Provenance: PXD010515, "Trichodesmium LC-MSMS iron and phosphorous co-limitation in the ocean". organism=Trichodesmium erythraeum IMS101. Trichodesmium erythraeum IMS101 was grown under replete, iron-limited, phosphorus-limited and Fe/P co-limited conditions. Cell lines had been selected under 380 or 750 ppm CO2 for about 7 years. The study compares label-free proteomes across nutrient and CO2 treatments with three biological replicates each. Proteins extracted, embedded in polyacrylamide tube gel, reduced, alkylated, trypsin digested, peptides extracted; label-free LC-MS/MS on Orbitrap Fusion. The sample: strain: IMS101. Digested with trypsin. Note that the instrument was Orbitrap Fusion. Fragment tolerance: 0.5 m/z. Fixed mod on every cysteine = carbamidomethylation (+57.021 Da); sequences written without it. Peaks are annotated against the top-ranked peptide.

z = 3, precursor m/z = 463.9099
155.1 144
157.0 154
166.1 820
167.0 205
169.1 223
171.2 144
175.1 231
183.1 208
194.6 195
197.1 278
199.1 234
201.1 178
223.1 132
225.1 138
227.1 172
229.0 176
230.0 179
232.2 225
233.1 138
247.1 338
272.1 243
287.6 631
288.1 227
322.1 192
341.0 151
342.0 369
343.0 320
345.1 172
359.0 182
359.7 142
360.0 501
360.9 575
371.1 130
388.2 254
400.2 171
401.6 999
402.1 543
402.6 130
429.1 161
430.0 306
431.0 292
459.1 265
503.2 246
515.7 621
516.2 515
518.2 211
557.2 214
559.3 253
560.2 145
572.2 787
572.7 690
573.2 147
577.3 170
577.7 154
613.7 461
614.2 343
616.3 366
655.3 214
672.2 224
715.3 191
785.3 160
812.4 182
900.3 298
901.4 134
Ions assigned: y1 at 175.1, y2 at 232.2, y3 at 388.2, y4 at 503.2, y5 2+ at 287.6, y6 2+ at 345.1, y7 2+ at 401.6, y8 2+ at 459.1, y9 2+ at 515.7, y10 2+ at 572.2, b2 at 247.1, b3 at 360.0, y1-H2O at 157.0, y3-NH3 at 371.1, y5-NH3 at 557.2, b2-H2O at 229.0
First choice: VM[Oxidation]IIDLDADRGR, 99%
Modifications: oxidation on M2
Chemical formula: C57H100N18O20S
Monoisotopic mass: 1388.7082 Da
Intensity explained: 33%
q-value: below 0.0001
From protein: SSU ribosomal protein S1P (Tery_4663, Q10VU3)
Position in protein: 248-259
Taxon: Trichodesmium erythraeum
Observed mass: 1388.708 Da